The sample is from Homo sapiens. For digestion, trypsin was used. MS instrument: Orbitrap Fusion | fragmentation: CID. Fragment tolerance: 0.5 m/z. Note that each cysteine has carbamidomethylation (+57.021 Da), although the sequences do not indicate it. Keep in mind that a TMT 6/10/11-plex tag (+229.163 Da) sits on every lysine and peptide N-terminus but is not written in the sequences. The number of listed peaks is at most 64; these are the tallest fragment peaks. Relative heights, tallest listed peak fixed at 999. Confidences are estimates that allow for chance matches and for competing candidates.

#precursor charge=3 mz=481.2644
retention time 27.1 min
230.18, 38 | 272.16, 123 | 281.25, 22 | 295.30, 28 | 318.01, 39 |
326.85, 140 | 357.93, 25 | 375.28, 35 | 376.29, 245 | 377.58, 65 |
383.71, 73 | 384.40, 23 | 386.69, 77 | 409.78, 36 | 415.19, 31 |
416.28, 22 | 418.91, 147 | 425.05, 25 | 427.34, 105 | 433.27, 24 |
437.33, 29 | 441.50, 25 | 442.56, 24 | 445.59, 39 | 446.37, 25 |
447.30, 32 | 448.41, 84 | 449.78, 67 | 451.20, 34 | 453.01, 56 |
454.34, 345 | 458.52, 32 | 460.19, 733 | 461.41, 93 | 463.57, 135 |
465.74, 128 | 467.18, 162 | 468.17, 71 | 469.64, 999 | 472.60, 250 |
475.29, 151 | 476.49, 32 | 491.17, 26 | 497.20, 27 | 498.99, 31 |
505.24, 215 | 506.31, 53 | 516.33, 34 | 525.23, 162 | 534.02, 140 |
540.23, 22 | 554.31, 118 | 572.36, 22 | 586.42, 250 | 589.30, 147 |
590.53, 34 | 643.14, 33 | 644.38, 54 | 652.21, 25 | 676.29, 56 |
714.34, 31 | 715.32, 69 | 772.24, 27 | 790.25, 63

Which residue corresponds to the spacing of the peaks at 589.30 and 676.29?
Taking the difference yields 86.99, in agreement with serine (S), residue mass 87.03.

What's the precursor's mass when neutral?
Applying (m/z − 1.00728) × 3 yields 1440.771 Da.

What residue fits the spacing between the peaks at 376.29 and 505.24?
Gap of 128.95 observed, consistent with residue mass 129.04 for glutamate (E).

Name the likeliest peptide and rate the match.
  M(ox)VLSNM(ox)EK [99%]

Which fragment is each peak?
326.85 (y_3++); 376.29 (y_1); 427.34 (y_5++); 460.19 (b_6-H2O++); 469.64 (b_6++); 505.24 (y_2); 506.31 (y_2 iso1); 589.30 (b_3); 676.29 (b_4); 790.25 (b_5)

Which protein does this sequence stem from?
Inositol monophosphatase 1 (IMPA1, P29218), residues 174 to 181.

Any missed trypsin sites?
No site was missed.

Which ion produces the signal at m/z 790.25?
The ion observed at m/z 790.25 is b_5. It represents the first 5 residues (MVLSN), charge 1+.